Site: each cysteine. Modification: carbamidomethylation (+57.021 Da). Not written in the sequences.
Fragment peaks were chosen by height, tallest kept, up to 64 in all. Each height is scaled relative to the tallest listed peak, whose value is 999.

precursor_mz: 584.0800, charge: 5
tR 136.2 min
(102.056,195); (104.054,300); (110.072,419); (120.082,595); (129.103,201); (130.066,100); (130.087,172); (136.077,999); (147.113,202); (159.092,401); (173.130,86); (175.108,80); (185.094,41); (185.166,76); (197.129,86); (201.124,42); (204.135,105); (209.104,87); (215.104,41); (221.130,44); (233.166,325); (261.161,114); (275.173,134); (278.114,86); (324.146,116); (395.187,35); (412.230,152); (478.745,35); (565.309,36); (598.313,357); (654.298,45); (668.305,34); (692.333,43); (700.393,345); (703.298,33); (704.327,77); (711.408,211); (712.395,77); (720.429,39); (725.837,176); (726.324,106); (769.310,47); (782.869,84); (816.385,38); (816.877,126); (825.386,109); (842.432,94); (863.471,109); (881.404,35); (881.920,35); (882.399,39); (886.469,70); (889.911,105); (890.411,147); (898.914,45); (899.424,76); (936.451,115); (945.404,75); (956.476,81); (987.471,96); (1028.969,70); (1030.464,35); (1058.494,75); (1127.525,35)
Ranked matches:
#1 QLYHECTLVHADLSEYNMLWHAGK at M+1, medium
#2 Q(+0.98)LYHECTLVHADLSEYNMLWHAGK, very low
Neutral mass: 2915.364 Da (M+1 peak)
Explained peaks (first sequence): y1 at 147.113, y2 at 204.135, y3 at 275.173, y4 at 412.230, y5 at 598.313, y7 at 842.432, y8 at 956.476, y8++ at 478.745, y11++ at 668.305, b15++ at 898.914, y1-H2O at 129.103, y1-NH3 at 130.087, b5-NH3 at 654.298, b9-NH3 at 1127.525, b12-NH3++ at 725.837, b14-H2O++ at 825.386, b15-H2O++ at 889.911, b15-NH3++ at 890.411, b17-NH3++ at 1028.969, int LS-CO at 173.130, int LS at 201.124, int HA at 209.104, int YN at 278.114, int WH at 324.146, E immonium at 102.056, M immonium at 104.054, H immonium at 110.072, Y immonium at 136.077, W immonium at 159.092

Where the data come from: Organism(s): Homo sapiens. Recorded for this sample: strain: HMEC; material: cell line. The protein sample was treated with trypsin for digestion. The fragmentation method was HCD.